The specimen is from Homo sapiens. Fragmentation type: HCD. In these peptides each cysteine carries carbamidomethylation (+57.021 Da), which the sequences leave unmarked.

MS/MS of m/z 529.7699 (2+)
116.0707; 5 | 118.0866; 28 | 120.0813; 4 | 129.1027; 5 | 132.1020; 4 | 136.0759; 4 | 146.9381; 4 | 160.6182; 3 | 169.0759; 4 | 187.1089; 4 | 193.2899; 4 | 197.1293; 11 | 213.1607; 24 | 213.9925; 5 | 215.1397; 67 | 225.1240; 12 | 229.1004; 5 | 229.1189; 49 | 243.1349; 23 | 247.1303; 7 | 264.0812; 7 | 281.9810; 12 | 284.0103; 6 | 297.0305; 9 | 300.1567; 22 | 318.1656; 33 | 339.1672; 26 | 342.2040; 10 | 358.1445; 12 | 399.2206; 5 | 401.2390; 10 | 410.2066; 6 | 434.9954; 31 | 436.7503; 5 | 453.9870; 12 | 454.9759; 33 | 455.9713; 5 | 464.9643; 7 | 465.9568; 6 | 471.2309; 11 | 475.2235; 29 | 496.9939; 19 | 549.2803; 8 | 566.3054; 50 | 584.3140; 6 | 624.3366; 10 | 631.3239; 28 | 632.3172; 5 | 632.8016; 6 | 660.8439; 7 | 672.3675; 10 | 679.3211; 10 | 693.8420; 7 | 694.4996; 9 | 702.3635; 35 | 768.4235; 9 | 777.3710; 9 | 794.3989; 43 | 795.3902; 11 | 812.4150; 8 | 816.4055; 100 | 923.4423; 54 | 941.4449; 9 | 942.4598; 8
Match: ELNARPMEV (confidence 0.99)
Mods: none
Bonds covered: 6 of 8
Taxon: Homo sapiens
Measured neutral mass: 1057.525 Da
Residues the ladder does not order: E1-L2, P6-M7
Annotation:
116.0707; 5 "?" | 118.0866; 28 "y(1)" | 120.0813; 4 "?" | 129.1027; 5 "?" | 132.1020; 4 "?" | 136.0759; 4 "?" | 146.9381; 4 "?" | 160.6182; 3 "?" | 169.0759; 4 "?" | 187.1089; 4 "?" | 193.2899; 4 "?" | 197.1293; 11 "?" | 213.1607; 24 "?" | 213.9925; 5 "?" | 215.1397; 67 "a(2)" | 225.1240; 12 "b(2)-H2O" | 229.1004; 5 "PM internal" | 229.1189; 49 "y(2)-H2O" | 243.1349; 23 "b(2)" | 247.1303; 7 "y(2)" | 264.0812; 7 "?" | 281.9810; 12 "?" | 284.0103; 6 "?" | 297.0305; 9 "?" | 300.1567; 22 "?" | 318.1656; 33 "?" | 339.1672; 26 "b(3)-H2O" | 342.2040; 10 "?" | 358.1445; 12 "PME internal" | 399.2206; 5 "?" | 401.2390; 10 "?" | 410.2066; 6 "b(4)-H2O" | 434.9954; 31 "?" | 436.7503; 5 "?" | 453.9870; 12 "?" | 454.9759; 33 "?" | 455.9713; 5 "?" | 464.9643; 7 "?" | 465.9568; 6 "?" | 471.2309; 11 "b(8)++" | 475.2235; 29 "y(4)" | 496.9939; 19 "?" | 549.2803; 8 "?" | 566.3054; 50 "b(5)-H2O" | 584.3140; 6 "b(5)" | 624.3366; 10 "?" | 631.3239; 28 "y(5)" | 632.3172; 5 "?" | 632.8016; 6 "?" | 660.8439; 7 "?" | 672.3675; 10 "?" | 679.3211; 10 "?" | 693.8420; 7 "?" | 694.4996; 9 "?" | 702.3635; 35 "y(6)" | 768.4235; 9 "?" | 777.3710; 9 "?" | 794.3989; 43 "b(7)-H2O" | 795.3902; 11 "b(7)-NH3" | 812.4150; 8 "b(7)" | 816.4055; 100 "y(7)" | 923.4423; 54 "b(8)-H2O" | 941.4449; 9 "b(8)" | 942.4598; 8 "?"